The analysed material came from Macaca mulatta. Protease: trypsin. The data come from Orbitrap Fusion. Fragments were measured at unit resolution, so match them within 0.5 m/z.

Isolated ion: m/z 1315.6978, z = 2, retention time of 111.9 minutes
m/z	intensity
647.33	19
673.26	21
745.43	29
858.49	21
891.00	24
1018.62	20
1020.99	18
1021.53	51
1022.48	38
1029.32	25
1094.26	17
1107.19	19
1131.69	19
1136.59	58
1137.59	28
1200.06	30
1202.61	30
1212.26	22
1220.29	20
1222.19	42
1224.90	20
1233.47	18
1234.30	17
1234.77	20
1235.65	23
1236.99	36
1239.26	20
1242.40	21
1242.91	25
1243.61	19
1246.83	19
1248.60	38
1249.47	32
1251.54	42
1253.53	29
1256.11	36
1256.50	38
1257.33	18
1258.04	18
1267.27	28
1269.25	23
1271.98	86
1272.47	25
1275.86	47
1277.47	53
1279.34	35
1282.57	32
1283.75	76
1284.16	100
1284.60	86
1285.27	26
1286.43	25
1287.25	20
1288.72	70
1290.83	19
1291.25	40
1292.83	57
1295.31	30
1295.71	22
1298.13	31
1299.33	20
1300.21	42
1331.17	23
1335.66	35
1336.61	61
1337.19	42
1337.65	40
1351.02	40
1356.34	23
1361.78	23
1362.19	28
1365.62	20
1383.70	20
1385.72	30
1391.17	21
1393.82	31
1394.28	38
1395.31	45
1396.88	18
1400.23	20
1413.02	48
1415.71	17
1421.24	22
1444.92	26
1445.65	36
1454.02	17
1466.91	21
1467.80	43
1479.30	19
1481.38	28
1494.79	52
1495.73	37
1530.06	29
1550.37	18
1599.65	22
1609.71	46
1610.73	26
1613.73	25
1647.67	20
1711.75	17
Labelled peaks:
745.43,y3
858.49,y4
1021.53,y5
1136.59,y6
1235.65,y7
1711.75,y11
647.33,b3
1018.62,b7
1248.60,b9
1494.79,b11
1609.71,b12
1365.62,y8-NH3
1022.48,y5 13C
1137.59,y6 13C
1249.47,b9 13C
1495.73,b11 13C
1610.73,b12 13C
Peptide: [TMTpro]-NLDSNAVMVM[Oxidation]VN[Deamidated]YIFFK[TMTpro], probability 75%; else [TMTpro]-NLDSNAVM[Oxidation]VMVN[Deamidated]YIFFK[TMTpro], probability 5%